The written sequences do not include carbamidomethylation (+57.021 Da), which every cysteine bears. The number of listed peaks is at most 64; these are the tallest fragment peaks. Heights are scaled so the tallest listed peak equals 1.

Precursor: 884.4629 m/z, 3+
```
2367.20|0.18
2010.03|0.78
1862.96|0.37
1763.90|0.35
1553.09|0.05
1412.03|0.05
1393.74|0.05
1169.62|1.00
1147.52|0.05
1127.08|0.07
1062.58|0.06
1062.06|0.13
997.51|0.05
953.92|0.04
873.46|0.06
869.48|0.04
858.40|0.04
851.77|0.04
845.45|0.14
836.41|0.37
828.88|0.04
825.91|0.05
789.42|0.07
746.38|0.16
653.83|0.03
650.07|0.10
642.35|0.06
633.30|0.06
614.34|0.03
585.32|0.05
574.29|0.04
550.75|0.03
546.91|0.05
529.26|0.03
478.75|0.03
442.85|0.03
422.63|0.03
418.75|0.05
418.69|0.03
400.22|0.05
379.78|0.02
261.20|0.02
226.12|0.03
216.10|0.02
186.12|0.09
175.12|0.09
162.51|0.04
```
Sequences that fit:
1. VGKDELFVLEQSHPQVVLTAGNDR: 99%
PTMs: none; Elemental formula: C116H187N33O38; Theoretical neutral mass: 2650.3715 Da; Explained intensity: 73%; Measured neutral mass: 2650.367 Da; Residues the ladder does not order: V1-K3, E10-Q11, S12-H13, P14-V16, T19-D23
Peaks accounted for: 175.12 (y1 +R), 633.30 (y6), 746.38 (y7 +L), 845.45 (y8 +V), 1169.62 (y11 +PQV), 585.32 (y11^2), 1393.74 (y13 +SH), 825.91 (y15^2 +EQ), 1763.90 (y16 +L), 1862.96 (y17 +V), 2010.03 (y18 +F), 1062.06 (y19^2 +L), 2367.20 (y21 +DE), 400.22 (b4), 529.26 (b5 +E), 642.35 (b6 +L), 789.42 (b7 +F), 873.46 (y16-H2O^2), 186.12 (int. GK), 216.10 (int. QS), 226.12 (int. PQ)

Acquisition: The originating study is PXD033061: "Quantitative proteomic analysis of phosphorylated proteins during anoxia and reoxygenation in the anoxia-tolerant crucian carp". Biological source: Carassius carassius. Recorded for this sample: material: brain; extract: phosphopeptides (TiO2 enrichment). enzyme=trypsin. Data acquired on Q Exactive.